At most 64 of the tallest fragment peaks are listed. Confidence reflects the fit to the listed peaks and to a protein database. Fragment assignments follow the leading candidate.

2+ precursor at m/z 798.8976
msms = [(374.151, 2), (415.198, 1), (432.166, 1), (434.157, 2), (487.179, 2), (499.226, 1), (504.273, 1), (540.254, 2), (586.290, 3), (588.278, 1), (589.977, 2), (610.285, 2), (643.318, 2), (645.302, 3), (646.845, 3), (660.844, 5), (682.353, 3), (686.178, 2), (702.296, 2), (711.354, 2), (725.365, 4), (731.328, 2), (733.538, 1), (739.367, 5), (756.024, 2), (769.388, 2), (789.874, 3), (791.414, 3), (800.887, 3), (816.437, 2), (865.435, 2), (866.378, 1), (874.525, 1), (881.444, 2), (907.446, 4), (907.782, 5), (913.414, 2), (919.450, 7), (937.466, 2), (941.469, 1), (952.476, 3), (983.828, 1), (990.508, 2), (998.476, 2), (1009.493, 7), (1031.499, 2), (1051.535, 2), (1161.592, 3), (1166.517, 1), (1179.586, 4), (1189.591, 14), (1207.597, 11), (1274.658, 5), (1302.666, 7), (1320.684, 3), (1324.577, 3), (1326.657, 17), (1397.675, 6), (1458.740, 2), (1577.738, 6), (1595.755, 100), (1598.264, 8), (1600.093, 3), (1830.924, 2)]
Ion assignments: 588.28: y5, 645.30: y6, 1326.66: y14, 1397.68: y15, 865.44: b10, 952.48: b11, 1009.49: b12, 1207.60: b14, 1320.68: b15, 660.84: b15²⁺, 725.37: b16²⁺, 1189.59: b14-H2O, 1302.67: b15-H2O, 789.87: parent-H2O²⁺
Sequences that fit:
#1 AQAPPKGASGSGPTIEE (90%)
Modified residues: none
Calculated mass: 1595.7791 Da
Cleavages seen: 8 of 16
Precursor neutral mass: 1595.781 Da

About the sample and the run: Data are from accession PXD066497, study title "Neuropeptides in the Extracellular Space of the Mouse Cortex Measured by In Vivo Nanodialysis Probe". The sample comes from Mus musculus. Neuropeptides in the extracellular space of mouse primary somatosensory cortex were sampled in vivo with a membrane-free silicon nanodialysis probe and analysed by LC-MS (DDA-PASEF discovery, PRM-PASEF targeted). Somatosensory cortex tissue extracts were analysed by DDA to build a spectral library and to compare peptides with local mRNA expression. Protease digestion: not performed. Instrument for these spectra: timsTOF Pro.